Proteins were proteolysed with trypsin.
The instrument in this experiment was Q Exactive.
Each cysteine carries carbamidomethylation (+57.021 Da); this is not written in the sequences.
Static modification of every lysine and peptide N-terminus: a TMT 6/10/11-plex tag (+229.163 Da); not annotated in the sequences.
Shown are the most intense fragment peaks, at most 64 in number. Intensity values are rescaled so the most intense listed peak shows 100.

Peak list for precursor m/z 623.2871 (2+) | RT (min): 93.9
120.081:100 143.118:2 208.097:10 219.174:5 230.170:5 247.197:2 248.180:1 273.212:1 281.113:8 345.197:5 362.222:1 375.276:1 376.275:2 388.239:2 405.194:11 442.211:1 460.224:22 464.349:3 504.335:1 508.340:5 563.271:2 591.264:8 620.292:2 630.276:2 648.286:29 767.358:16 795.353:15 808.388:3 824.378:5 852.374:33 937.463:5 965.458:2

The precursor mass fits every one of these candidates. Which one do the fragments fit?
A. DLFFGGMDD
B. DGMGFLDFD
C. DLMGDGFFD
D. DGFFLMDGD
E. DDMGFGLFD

E
The number of matched b and y ions is 1 for A, 3 for B, 3 for C, 1 for D and 8 for E.

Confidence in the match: 99%
Peak identities:
* 120.081 = immonium F
* 852.374 = b6
* 648.286 = b4
* 460.224 = b2
* 767.358 = a5
* 795.353 = b5
* 281.113 = y2
* 591.264 = b3
* 230.170 = cleaved tag
* 824.378 = a6
* 937.463 = a7
* 345.197 = b1
* 563.271 = a3
* 620.292 = a4
* 630.276 = b4-H2O
* 965.458 = b7
* 442.211 = b2-H2O